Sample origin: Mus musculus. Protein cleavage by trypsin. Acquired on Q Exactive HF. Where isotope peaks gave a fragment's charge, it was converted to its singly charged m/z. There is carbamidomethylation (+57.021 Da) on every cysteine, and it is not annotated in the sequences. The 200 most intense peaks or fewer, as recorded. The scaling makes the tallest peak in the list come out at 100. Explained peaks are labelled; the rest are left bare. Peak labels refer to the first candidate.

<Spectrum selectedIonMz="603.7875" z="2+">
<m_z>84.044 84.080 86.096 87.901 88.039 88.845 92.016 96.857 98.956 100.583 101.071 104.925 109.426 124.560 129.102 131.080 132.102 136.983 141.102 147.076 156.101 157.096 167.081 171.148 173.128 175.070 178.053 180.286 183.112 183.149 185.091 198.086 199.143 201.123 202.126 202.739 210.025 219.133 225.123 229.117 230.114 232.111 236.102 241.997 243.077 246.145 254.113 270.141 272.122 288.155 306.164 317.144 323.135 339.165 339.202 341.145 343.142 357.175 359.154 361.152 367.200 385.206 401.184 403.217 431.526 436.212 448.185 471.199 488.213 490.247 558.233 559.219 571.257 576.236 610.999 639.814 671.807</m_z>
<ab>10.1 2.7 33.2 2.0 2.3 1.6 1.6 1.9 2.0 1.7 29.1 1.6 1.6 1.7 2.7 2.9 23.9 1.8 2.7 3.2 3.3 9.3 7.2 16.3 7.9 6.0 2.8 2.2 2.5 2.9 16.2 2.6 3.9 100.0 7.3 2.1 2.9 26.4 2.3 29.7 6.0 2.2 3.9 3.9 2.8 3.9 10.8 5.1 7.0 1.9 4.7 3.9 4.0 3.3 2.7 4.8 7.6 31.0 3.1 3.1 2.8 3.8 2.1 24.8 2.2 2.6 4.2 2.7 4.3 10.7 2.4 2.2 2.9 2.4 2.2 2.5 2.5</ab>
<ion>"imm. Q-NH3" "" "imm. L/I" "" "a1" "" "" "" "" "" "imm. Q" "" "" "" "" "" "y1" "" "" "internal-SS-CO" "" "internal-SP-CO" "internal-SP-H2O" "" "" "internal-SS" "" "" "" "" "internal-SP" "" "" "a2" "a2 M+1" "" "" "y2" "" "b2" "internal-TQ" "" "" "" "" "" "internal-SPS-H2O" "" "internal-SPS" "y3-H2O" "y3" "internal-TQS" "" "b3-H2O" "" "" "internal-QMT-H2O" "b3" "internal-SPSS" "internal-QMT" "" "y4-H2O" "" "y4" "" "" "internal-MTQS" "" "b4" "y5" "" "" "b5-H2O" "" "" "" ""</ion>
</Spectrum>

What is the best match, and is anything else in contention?
  DIQMTQSPSSL - confident, 99%